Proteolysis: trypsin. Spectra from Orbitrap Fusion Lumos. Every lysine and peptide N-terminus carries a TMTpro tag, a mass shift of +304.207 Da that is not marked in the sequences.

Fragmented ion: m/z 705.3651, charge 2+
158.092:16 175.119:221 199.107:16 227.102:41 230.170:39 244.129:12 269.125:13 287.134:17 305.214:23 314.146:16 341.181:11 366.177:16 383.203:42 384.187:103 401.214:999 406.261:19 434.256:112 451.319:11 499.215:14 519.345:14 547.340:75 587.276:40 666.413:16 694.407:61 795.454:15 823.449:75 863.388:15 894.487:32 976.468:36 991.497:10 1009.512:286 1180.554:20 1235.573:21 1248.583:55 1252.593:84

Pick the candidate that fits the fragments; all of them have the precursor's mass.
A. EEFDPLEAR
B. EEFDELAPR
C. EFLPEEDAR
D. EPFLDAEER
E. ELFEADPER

E, that is, ELFEADPER.

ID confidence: 0.99
Fragment matches: 158.092 = y1-NH3, 175.119 = y1, 199.107 = PE-CO internal, 227.102 = PE internal, 287.134 = y2-NH3, 305.214 = intact tag, 383.203 = y3-H2O, 384.187 = y3-NH3, 401.214 = y3, 406.261 = a1, 434.256 = b1, 499.215 = y4-NH3, 519.345 = a2, 547.340 = b2, 587.276 = y5, 666.413 = a3, 694.407 = b3, 795.454 = a4, 823.449 = b4, 863.388 = y7, 894.487 = b5, 976.468 = y8, 991.497 = b6-H2O, 1009.512 = b6